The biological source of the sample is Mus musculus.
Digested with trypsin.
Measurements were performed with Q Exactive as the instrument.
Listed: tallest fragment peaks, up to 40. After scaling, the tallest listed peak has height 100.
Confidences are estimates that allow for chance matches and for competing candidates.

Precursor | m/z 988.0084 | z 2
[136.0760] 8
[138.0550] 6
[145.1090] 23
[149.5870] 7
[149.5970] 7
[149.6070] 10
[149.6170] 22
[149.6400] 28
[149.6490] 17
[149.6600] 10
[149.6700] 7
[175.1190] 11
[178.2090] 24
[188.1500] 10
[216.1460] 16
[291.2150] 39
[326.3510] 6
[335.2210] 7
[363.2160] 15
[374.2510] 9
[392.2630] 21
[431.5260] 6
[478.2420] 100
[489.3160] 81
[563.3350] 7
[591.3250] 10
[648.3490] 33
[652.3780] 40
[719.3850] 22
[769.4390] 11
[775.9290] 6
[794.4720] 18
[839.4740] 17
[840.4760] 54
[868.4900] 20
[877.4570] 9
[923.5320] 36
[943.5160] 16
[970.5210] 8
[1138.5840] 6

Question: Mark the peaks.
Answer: 291.22: y1; 392.26: y2; 489.32: y3; 652.38: y4; 216.15: b1; 363.22: b2; 478.24: b3; 591.33: b4; 648.35: b5; 719.39: b6; 877.46: b8; 374.25: y2-H2O; 188.15: a1; 335.22: a2; 563.34: a4; 136.08: imm. Y; 145.11: tag ion

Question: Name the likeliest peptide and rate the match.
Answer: [iTRAQ4plex]-AFDLGATGVMTDYPTK[iTRAQ4plex] [very high]

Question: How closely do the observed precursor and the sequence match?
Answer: Taking 988.0079 as the calculated m/z, the error equals +0.5 ppm.

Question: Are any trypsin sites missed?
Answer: No missed cleavages.

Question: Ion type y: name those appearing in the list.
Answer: y1, y2, y3 and y4.

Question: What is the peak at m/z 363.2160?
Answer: Ion: b2. m/z: 363.2160. Corresponds to the first 2 residues (AF), charge 1+.